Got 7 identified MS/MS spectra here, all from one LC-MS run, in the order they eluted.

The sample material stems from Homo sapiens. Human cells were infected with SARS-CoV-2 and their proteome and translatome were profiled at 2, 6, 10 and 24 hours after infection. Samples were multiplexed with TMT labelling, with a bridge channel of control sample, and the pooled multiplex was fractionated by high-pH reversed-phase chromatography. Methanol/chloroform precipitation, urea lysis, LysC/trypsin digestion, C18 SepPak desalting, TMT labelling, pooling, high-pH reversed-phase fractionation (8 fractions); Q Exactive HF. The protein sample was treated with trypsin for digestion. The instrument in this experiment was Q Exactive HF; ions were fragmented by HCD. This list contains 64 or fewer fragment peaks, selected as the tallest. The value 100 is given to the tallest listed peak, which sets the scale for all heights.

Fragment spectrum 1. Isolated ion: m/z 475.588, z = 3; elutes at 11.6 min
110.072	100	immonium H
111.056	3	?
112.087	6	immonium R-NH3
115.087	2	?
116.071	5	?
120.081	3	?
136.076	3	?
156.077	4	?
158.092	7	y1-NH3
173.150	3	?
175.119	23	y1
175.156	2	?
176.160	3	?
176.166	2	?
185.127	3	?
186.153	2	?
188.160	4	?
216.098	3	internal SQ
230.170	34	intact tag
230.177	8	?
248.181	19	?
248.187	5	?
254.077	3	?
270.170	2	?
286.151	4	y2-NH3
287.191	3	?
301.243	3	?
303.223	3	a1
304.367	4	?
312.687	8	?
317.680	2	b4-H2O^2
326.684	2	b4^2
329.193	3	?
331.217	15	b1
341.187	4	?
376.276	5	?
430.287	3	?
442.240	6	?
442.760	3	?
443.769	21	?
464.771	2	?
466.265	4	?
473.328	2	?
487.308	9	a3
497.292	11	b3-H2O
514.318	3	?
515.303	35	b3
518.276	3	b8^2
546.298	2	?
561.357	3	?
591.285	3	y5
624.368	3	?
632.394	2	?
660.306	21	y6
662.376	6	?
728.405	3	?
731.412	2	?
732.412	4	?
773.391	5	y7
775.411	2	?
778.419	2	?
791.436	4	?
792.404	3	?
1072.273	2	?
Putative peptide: (tmt)-TPSHLS(-h2o)SNSQR [0.85]; else none of these [0.15]
Explained intensity: 60%; Backbone bonds with an ion: 7 of 10

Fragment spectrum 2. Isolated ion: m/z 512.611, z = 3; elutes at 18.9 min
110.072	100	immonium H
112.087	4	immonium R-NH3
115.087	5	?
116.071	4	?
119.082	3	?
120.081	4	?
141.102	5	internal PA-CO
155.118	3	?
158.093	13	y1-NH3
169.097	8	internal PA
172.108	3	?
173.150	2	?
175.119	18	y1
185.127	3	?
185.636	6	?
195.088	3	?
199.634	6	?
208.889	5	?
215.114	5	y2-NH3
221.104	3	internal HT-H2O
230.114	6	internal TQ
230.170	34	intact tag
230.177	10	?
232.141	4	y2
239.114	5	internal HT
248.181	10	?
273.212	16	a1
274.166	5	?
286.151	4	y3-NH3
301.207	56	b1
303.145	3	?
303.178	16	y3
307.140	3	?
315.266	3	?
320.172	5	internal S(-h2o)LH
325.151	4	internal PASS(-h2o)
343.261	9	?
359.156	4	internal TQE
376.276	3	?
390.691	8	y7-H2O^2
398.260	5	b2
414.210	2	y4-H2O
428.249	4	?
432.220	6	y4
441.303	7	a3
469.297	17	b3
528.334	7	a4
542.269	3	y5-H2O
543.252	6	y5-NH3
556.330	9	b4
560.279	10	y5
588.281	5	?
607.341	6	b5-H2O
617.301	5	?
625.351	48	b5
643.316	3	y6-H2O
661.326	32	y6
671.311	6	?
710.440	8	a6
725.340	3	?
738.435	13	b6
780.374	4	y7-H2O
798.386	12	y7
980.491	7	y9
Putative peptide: (tmt)-APASS(-h2o)LHTQEAGR [0.90]
Explained intensity: 82%; Backbone bonds with an ion: 12 of 12

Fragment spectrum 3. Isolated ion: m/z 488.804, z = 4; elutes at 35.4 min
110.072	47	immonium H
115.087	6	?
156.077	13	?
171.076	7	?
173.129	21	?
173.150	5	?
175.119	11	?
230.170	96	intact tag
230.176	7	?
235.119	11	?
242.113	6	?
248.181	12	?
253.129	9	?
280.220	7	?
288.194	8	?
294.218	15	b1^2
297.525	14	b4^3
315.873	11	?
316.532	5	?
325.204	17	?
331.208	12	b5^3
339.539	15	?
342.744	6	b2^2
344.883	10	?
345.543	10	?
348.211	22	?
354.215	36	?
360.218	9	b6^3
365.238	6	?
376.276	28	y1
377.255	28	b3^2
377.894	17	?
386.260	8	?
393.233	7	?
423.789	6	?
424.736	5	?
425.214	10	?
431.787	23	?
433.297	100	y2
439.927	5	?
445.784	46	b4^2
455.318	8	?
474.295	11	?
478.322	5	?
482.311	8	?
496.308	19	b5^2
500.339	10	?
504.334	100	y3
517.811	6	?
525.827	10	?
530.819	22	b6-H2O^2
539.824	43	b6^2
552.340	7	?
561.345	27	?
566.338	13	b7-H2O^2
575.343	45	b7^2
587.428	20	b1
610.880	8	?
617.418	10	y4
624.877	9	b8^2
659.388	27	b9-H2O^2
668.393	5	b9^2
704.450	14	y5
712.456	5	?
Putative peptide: (tmt)-K(tmt)PS(-h2o)HTSAVSIAGK(tmt) [0.85]; else none of these [0.15]
Explained intensity: 62%; Backbone bonds with an ion: 12 of 12

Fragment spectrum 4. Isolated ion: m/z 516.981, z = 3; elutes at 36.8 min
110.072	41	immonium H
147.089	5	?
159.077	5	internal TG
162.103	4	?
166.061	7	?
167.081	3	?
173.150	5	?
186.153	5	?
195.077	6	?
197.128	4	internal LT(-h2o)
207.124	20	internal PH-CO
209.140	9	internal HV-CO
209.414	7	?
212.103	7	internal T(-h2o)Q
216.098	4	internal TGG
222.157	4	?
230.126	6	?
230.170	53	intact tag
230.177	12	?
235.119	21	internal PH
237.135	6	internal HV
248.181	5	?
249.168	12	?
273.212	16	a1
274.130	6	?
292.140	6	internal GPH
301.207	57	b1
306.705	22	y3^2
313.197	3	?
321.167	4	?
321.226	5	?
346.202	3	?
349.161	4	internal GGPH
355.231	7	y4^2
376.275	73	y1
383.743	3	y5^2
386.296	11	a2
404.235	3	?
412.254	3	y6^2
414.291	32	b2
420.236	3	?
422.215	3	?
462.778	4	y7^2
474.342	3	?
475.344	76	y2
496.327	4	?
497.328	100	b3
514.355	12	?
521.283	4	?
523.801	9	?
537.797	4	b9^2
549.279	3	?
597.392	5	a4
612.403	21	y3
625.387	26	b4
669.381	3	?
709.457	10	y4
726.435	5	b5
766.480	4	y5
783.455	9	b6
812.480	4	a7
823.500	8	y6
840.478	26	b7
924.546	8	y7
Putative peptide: (tmt)-ALT(-h2o)QTGGPHVK(tmt) [0.90]
Explained intensity: 83%; Backbone bonds with an ion: 10 of 10

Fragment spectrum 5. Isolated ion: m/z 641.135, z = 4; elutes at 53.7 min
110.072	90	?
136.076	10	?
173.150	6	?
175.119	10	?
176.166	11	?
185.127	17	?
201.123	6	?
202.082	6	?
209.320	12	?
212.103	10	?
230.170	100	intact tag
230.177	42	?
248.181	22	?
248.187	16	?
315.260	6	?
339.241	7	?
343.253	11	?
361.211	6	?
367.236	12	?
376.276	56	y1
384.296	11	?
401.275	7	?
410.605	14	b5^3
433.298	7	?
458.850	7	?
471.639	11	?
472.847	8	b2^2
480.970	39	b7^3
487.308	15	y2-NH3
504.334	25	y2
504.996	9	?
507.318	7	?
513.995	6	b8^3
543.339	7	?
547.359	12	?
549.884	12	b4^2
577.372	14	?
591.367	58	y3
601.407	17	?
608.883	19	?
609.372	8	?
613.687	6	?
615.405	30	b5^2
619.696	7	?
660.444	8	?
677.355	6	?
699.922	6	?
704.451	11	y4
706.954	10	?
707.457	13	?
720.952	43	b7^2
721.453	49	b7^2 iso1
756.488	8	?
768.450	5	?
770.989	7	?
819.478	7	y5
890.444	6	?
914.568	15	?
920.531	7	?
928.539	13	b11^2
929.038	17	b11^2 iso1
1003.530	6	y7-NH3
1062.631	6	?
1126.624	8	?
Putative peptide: (tmt)-K(tmt)K(tmt)PGMPNVSNDLSQK(tmt) at M+2 [0.98]
Explained intensity: 48%; Backbone bonds with an ion: 10 of 14

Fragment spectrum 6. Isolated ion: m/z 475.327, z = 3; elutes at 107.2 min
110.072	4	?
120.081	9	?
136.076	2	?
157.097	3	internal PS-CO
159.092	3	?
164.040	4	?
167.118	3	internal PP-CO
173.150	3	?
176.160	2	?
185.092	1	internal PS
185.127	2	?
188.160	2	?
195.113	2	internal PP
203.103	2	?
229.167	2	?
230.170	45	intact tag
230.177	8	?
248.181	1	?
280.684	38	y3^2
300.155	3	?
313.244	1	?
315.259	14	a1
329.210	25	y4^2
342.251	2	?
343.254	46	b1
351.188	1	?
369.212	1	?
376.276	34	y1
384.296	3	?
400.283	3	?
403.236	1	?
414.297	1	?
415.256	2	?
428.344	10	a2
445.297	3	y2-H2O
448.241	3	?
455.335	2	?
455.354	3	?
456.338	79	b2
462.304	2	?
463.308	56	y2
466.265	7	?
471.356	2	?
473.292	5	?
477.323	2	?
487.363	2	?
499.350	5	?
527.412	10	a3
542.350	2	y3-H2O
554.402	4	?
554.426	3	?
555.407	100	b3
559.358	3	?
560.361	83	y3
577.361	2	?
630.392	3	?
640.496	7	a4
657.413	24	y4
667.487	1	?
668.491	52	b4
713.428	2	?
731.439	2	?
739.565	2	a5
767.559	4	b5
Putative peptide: (tmt)-LLVLVPPSK(tmt) [0.90]; else (tmt)-LIVLVPPSK(tmt) [0.10]
Explained intensity: 85%; Backbone bonds with an ion: 8 of 8

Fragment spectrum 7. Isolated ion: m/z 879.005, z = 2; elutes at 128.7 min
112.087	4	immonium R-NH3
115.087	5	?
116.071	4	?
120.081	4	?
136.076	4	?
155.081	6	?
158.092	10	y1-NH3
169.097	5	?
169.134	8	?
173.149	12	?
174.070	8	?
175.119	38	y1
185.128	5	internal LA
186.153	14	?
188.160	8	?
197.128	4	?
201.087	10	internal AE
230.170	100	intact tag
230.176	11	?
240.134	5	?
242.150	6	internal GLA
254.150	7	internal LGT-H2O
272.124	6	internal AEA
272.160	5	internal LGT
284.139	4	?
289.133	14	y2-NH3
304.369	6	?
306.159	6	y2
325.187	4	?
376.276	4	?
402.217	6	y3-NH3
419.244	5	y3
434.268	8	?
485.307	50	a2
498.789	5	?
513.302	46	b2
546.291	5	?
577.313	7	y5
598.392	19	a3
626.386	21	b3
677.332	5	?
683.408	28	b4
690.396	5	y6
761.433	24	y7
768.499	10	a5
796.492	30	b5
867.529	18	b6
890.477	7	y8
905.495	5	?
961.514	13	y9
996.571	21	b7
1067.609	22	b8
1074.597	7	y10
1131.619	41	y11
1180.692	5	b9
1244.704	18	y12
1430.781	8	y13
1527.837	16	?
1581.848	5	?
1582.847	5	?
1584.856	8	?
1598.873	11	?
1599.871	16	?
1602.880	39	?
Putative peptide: (tmt)-PWIGLAEALGTLMR [0.99]
Explained intensity: 72%; Backbone bonds with an ion: 12 of 13